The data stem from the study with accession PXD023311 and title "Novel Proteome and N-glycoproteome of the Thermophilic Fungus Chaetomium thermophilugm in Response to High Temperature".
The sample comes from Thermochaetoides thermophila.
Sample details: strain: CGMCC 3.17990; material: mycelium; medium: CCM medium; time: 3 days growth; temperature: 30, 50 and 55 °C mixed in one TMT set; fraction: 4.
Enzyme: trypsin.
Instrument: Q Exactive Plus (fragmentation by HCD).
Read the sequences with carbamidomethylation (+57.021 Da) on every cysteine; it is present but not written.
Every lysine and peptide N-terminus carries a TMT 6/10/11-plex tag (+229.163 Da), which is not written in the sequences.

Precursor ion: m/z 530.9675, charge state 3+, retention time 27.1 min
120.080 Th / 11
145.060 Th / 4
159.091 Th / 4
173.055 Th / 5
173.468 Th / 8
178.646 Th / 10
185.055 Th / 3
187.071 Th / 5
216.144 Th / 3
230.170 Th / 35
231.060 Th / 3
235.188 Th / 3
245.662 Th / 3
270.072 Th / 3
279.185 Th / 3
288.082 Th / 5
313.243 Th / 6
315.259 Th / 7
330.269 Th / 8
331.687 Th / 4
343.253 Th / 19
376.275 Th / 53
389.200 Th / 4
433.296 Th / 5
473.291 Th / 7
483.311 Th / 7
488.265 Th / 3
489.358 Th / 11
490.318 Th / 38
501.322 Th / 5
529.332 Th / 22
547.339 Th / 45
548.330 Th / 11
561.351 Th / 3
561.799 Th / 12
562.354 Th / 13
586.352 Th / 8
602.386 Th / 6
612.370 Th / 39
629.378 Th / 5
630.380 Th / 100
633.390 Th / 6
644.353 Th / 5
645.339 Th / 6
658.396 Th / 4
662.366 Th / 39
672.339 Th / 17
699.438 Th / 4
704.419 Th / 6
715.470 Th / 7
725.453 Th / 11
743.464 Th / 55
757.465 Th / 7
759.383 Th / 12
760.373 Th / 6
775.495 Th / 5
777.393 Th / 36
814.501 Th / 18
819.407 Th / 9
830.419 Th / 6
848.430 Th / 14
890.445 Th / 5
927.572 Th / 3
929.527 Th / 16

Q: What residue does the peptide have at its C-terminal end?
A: Lysine, written K.

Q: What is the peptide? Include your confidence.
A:
  IWTLADN[+0.9840]GNK - 98%

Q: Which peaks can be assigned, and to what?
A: 145.060 internal N[+0.9840]G-CO, 159.091 imm. W, 173.055 internal N[+0.9840]G, 187.071 internal AD, 230.170 intact tag, 231.060 internal DN[+0.9840], 245.662 y2++, 288.082 internal DN[+0.9840]G, 315.259 a1, 331.687 y4++, 343.253 b1, 376.275 y1, 389.200 y5++, 473.291 y2-NH3, 490.318 y2, 529.332 b2, 547.339 y3, 602.386 a3, 612.370 b3-H2O, 630.380 b3, 644.353 y4-H2O, 645.339 y4-NH3, 662.366 y4, 715.470 a4, 725.453 b4-H2O, 743.464 b4, 759.383 y5-H2O, 760.373 y5-NH3, 777.393 y5, 814.501 b5, 830.419 y6-H2O, 848.430 y6, 929.527 b6

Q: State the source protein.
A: Actin cytoskeleton-regulatory complex protein PAN1 (CTHT_0023240, G0S4R3, Chaetomium thermophilum), residues 477 to 486.